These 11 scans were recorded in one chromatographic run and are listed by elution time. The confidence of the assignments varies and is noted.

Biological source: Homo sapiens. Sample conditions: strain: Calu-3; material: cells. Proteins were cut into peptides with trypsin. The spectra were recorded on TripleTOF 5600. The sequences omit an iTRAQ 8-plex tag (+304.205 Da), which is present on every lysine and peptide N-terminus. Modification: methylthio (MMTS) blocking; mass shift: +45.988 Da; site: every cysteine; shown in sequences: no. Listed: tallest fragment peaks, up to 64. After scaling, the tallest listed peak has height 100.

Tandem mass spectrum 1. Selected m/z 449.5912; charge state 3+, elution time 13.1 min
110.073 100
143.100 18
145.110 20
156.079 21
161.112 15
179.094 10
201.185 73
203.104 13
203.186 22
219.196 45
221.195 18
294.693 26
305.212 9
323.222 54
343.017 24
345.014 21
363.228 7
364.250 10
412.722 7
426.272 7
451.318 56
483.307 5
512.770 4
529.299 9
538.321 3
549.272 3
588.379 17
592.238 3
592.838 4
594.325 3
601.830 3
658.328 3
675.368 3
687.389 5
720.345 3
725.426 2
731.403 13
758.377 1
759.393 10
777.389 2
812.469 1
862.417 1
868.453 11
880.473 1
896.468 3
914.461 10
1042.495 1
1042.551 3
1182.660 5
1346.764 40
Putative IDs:
  DGQPGHK: likely, 65%
Matched peaks: 451.318 y1 +K | 588.379 y2 +H | 294.693 y2++ | 759.393 b5 | 896.468 b6 +H | 725.426 y4-NH3 | 731.403 a5 | 1346.764 precursor | 110.073 imm. H | 305.212 cleaved tag

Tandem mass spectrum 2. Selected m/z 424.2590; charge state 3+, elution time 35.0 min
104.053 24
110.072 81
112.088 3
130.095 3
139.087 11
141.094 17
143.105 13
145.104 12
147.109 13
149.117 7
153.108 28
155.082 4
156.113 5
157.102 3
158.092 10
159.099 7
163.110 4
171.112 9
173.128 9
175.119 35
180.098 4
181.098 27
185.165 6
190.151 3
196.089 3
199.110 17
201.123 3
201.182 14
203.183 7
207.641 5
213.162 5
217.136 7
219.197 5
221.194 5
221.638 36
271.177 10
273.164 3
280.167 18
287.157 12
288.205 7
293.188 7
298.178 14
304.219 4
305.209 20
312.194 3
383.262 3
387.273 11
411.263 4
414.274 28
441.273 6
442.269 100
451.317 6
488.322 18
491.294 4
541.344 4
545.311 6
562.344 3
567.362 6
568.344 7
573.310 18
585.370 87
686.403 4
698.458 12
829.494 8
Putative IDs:
  HMLPTVLR: near certain, 99%
Theoretical neutral mass: 1269.7534 Da
Matched intensity: 68%
Cleavages seen: 7 of 7
Matched peaks: 175.119 y1 +R | 288.205 y2 +L | 387.273 y3 +V | 488.322 y4 +T | 585.370 y5 +P | 293.188 y5++ | 698.458 y6 +L | 829.494 y7 +M | 442.269 b1 +H | 221.638 b1++ | 573.310 b2 +M | 287.157 b2++ | 686.403 b3 +L | 158.092 y1-NH3 | 271.177 y2-NH3 | 567.362 y5-H2O | 568.344 y5-NH3 | 414.274 a1 | 545.311 a2 | 173.128 int. TV-CO | 201.123 int. TV | 280.167 int. PTV-H2O | 298.178 int. PTV | 411.263 int. LPTV | 104.053 imm. M | 110.072 imm. H | 305.209 cleaved tag

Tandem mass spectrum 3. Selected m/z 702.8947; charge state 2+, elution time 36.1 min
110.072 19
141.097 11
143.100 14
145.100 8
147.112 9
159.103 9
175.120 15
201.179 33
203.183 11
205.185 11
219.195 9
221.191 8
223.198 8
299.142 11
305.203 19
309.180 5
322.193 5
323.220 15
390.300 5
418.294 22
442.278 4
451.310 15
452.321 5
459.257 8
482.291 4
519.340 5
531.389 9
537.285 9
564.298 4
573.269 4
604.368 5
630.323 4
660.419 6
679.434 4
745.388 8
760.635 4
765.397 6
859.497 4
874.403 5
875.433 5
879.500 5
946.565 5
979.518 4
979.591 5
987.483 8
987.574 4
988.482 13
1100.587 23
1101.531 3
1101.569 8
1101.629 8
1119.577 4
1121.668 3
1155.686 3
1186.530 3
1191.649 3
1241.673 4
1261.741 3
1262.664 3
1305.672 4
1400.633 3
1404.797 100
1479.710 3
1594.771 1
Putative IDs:
  LLEAQSHFR: near certain, 99%
Theoretical neutral mass: 1403.7828 Da
Matched intensity: 35%
Cleavages seen: 6 of 8
Matched peaks: 175.120 y1 +R | 322.193 y2 +F | 745.388 y6 | 874.403 y7 +E | 987.483 y8 +L | 418.294 b1 +L | 531.389 b2 +L | 660.419 b3 +E | 946.565 b6 +AQS | 390.300 a1 | 1404.797 precursor | 110.072 imm. H

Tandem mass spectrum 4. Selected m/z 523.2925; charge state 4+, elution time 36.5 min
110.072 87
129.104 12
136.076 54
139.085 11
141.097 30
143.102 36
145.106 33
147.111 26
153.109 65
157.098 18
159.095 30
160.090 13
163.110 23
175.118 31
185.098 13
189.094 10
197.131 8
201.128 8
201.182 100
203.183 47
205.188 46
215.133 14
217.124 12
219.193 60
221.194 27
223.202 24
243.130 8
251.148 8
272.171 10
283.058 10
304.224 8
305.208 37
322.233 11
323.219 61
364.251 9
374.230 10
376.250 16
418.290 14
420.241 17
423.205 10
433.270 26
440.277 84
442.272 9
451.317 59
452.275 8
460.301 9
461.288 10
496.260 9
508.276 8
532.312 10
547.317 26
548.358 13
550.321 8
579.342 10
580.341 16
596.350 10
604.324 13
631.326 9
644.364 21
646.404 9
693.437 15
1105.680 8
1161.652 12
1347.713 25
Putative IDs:
  IRLESEEEGVPSTAIR: very likely, 90%
Theoretical neutral mass: 2089.1322 Da
Matched intensity: 12%
Cleavages seen: 7 of 15
Matched peaks: 175.118 y1 +R | 547.317 y5 | 644.364 y6 +P | 418.290 b1 +I | 452.275 b5++ | 1161.652 b7 +EE | 1347.713 b9 +EG | 442.272 y4-H2O | 305.208 cleaved tag

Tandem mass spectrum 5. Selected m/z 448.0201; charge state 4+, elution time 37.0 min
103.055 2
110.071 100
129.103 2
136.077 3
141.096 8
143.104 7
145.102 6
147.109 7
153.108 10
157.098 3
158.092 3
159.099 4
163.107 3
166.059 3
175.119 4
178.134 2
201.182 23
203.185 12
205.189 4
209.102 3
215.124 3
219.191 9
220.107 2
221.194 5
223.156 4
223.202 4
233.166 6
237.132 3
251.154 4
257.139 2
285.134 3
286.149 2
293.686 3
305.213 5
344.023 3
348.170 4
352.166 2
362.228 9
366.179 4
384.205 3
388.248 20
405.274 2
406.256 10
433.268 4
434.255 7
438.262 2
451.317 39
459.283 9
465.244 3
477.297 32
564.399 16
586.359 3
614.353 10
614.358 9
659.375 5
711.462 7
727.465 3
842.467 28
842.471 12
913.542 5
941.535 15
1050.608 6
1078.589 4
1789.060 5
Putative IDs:
  TAHIDVHFLK: near certain, 99%
Theoretical neutral mass: 1788.0508 Da
Matched intensity: 57%
Cleavages seen: 8 of 9
Matched peaks: 451.317 y1 +K | 564.399 y2 +L | 711.462 y3 +F | 438.262 y8+++ | 406.256 b1 +T | 477.297 b2 +A | 614.358 b3 +H | 842.467 b5 +ID | 941.535 b6 +V | 1078.589 b7 +H | 459.283 b2-H2O | 586.359 a3 | 913.542 a6 | 1789.060 precursor | 209.102 int. AH | 237.132 int. VH | 257.139 int. HF-CO | 285.134 int. HF | 366.179 int. HID | 384.205 int. VHF | 465.244 int. HIDV | 110.071 imm. H | 305.213 cleaved tag

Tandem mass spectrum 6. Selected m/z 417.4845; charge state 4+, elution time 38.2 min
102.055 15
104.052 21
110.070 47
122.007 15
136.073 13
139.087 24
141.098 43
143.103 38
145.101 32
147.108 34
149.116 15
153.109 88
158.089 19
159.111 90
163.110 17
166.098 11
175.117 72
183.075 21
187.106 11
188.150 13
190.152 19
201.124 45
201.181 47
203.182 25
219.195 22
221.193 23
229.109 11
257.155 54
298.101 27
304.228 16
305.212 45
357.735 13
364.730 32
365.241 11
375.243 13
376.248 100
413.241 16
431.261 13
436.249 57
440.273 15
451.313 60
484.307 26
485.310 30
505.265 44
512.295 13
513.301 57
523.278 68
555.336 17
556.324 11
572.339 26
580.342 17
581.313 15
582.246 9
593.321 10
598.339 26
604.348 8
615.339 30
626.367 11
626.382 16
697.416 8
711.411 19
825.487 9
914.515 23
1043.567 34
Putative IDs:
  AHIAQLCEK: near certain, 99%
Theoretical neutral mass: 1665.9156 Da
Matched intensity: 23%
Cleavages seen: 7 of 8
Matched peaks: 451.313 y1 +K | 580.342 y2 +E | 376.248 b1 +A | 513.301 b2 +H | 257.155 b2++ | 626.382 b3 +I | 697.416 b4 +A | 825.487 b5 +Q | 413.241 b5++ | 485.310 a2 | 102.055 imm. E | 110.070 imm. H

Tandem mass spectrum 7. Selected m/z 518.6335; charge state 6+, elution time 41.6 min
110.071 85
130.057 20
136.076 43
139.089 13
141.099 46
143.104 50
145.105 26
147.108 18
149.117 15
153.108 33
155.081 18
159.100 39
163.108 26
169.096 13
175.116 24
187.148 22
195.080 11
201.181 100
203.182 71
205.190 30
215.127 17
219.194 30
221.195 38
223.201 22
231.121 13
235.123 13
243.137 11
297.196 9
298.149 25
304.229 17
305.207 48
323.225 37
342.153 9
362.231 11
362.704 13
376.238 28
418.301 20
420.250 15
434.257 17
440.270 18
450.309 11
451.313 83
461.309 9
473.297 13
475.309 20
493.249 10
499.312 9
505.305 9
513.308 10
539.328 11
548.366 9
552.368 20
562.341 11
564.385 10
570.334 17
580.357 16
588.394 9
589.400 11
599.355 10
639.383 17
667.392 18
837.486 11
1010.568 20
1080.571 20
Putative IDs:
  AHGPGLEGGLVGKPAEFTIDTK: very likely, 90%
Theoretical neutral mass: 3105.7591 Da
Matched intensity: 21%
Cleavages seen: 8 of 21
Matched peaks: 451.313 y1 +K | 552.368 y2 +T | 513.308 b2 +AH | 570.334 b3 +G | 667.392 b4 +P | 362.704 b5++ +G | 837.486 b6 +L | 1080.571 b9 +EGG | 1010.568 y6-H2O | 639.383 a4 | 110.071 imm. H

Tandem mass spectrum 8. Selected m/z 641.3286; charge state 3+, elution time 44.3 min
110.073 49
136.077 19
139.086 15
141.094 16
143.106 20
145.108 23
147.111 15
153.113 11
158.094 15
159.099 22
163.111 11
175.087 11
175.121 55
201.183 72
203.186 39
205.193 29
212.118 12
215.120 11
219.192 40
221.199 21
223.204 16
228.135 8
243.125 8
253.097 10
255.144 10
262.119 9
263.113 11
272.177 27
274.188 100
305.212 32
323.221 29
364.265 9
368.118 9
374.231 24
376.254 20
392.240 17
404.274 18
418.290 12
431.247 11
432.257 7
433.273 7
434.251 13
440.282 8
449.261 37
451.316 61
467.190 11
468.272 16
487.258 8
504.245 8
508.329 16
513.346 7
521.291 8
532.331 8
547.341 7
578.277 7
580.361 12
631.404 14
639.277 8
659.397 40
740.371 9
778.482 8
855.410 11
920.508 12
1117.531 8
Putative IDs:
  SGPLFNFDVHDDVR: near certain, 99%
Theoretical neutral mass: 1920.9637 Da
Matched intensity: 33%
Cleavages seen: 9 of 13
Matched peaks: 175.121 y1 +R | 274.188 y2 +V | 504.245 y4 +DD | 740.371 y6 +VH | 855.410 y7 +D | 392.240 b1 +S | 449.261 b2 +G | 659.397 b4 +PL | 920.508 b6 +FN | 158.094 y1-NH3 | 368.118 int. HDD | 467.190 int. DVHD | 110.073 imm. H | 305.212 cleaved tag

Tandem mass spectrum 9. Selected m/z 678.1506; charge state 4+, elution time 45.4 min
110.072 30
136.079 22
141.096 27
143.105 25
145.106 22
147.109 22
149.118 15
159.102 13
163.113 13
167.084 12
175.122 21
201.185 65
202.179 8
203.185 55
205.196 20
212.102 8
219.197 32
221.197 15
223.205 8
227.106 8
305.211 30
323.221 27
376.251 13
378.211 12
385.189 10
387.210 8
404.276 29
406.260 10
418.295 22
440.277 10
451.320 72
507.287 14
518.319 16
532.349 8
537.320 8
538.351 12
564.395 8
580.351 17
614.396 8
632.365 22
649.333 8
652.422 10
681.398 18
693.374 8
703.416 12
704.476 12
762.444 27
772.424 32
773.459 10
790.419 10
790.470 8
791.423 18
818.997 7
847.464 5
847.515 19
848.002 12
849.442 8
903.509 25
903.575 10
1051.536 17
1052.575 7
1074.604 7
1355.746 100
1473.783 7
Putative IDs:
  VNNASLIGLGYTQTLRPGVK: very likely, 90%
Theoretical neutral mass: 2708.5799 Da
Matched intensity: 24%
Cleavages seen: 9 of 19
Matched peaks: 451.320 y1 +K | 762.444 y11++ | 818.997 y12++ +L | 847.515 y13++ +G | 404.276 b1 +V | 518.319 b2 +N | 632.365 b3 +N | 703.416 b4 +A | 903.509 b6 +SL | 772.424 b5-H2O | 305.211 cleaved tag

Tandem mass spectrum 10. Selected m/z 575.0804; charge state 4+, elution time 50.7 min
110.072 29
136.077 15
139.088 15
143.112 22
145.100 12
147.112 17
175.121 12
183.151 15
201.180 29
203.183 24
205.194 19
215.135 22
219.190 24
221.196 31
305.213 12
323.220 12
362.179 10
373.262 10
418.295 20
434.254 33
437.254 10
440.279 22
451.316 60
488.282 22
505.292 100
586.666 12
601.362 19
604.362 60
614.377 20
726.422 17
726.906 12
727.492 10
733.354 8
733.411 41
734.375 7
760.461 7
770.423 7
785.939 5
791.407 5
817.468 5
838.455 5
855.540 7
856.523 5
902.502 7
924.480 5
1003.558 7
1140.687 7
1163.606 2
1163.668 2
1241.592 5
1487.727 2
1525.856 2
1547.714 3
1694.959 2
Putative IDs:
  EAVELPLTHFELYK: near certain, 99%
Theoretical neutral mass: 2296.2928 Da
Matched intensity: 46%
Cleavages seen: 10 of 13
Matched peaks: 451.316 y1 +K | 614.377 y2 +Y | 856.523 y4 +EL | 1003.558 y5 +F | 726.422 y9++ | 434.254 b1 +E | 505.292 b2 +A | 604.362 b3 +V | 733.411 b4 +E | 785.939 b11++ | 838.455 y11-H2O++ | 110.072 imm. H | 136.077 imm. Y | 305.213 cleaved tag

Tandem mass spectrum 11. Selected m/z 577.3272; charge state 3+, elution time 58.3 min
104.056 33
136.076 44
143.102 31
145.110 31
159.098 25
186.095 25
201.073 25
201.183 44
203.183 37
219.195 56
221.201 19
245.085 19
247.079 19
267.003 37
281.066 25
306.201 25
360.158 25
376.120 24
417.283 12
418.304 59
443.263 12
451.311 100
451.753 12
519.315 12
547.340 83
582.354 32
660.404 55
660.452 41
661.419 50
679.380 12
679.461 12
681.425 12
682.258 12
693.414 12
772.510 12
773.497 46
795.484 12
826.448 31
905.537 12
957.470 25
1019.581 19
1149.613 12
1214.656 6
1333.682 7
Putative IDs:
  LELIMDEMK: near certain, 99%
Theoretical neutral mass: 1728.9615 Da
Matched intensity: 33%
Cleavages seen: 6 of 8
Matched peaks: 451.311 y1 +K | 582.354 y2 +M | 957.470 y5 +MDE | 418.304 b1 +L | 547.340 b2 +E | 773.497 b4 +LI | 1019.581 b6 +MD | 360.158 int. IMD | 376.120 int. MDE